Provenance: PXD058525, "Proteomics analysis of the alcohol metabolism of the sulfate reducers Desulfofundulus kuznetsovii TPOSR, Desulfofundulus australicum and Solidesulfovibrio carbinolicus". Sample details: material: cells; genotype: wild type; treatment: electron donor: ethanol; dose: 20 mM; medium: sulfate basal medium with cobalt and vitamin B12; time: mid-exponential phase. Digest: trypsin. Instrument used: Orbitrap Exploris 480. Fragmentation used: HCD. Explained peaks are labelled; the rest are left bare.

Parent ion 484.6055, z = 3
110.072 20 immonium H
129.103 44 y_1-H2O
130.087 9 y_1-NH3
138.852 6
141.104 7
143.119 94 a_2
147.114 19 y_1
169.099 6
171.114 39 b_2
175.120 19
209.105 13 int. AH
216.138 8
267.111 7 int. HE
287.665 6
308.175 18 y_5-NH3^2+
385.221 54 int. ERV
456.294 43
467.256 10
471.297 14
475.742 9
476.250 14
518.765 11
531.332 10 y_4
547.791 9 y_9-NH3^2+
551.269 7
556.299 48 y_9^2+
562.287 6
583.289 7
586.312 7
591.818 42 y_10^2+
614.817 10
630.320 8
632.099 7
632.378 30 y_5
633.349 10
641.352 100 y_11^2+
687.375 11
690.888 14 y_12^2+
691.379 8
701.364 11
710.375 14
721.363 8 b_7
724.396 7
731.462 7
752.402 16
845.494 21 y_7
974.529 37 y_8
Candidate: AVVAHENVTERVK
Assignment confidence: almost certain
PTMs: none
Formula: C62H106N20O20
Mass error: +3.7 ppm
Share of listed intensity explained: 69%
Bond coverage: 10 of 12
From protein: Sensory/regulatory protein RpfC (C3Y92_04155, A0A4P6HHJ7)
Residues: 311-323
Residues the ladder does not order: E10-V12